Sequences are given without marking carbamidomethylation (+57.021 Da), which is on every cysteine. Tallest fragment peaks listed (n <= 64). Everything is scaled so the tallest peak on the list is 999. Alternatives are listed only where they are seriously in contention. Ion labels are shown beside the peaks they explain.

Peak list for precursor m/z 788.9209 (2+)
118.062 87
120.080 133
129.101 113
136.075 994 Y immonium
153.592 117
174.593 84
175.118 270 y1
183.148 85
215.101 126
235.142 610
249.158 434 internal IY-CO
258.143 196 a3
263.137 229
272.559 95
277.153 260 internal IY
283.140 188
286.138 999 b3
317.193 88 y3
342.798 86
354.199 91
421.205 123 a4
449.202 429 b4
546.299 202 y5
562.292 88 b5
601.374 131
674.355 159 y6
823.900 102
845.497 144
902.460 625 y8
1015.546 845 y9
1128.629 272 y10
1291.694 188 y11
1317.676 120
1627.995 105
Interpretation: N(deam)GIYIIDLQQTAAR [95%]
Modifications: deamidation on N1 | Precursor mass error: +1.0 ppm | Explained intensity: 70% | Backbone bonds with an ion: 8 of 13 | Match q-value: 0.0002

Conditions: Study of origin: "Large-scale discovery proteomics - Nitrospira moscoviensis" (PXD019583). Material from Nitrospira moscoviensis was analysed. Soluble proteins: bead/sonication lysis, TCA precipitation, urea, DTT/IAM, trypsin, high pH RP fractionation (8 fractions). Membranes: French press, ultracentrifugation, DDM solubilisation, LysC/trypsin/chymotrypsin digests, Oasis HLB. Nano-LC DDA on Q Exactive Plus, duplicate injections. Sample conditions: run type: fraction series; strain: M-1; genome: NZ_CP011801.1; material: cells; medium: NOB mineral salts medium with nitrite; setting: membrane bioreactor, steady state; extract: soluble protein fraction, high pH reversed-phase fractionated; fraction: high pH fraction 4. Proteins were digested with trypsin.